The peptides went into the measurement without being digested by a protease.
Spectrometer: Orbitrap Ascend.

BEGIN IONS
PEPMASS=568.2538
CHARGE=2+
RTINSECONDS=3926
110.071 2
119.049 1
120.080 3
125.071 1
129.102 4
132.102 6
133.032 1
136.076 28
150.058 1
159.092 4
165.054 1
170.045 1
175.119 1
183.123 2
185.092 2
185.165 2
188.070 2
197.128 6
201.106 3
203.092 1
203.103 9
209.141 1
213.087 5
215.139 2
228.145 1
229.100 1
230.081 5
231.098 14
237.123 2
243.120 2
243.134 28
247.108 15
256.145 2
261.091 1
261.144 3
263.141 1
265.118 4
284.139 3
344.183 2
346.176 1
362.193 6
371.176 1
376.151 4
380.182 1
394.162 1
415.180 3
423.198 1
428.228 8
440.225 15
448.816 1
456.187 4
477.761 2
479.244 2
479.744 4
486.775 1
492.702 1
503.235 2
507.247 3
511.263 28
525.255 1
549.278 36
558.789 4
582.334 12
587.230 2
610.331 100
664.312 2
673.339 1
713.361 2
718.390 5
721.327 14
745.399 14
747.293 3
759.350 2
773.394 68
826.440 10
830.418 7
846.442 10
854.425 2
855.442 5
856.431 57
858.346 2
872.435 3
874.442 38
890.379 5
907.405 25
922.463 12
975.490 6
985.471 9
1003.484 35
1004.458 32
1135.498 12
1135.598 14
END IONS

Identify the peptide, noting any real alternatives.
MPWGDPNYR
Estimated confidence: 0.99

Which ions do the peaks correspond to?
549.278 y4+
1004.458 y8+
136.076 imm Y
907.405 y7+
721.327 y6+
1135.498 precursor+
890.379 y7-NH3+
159.092 imm W
201.106 a2+
415.180 b3+
587.230 b5+
229.100 b2+
175.119 y1+
Another precursor seems to contribute: RAPDAVYTEL/2 at m/z 567.79, with y1+ 132.102, b2+ 228.145, y2+ 261.144, y3+ 362.193, b4+ 440.225, b5+ 511.263, y4+ 525.255, b6+ 610.331, b7+ 773.394, b8+ 874.442, b9+ 1003.484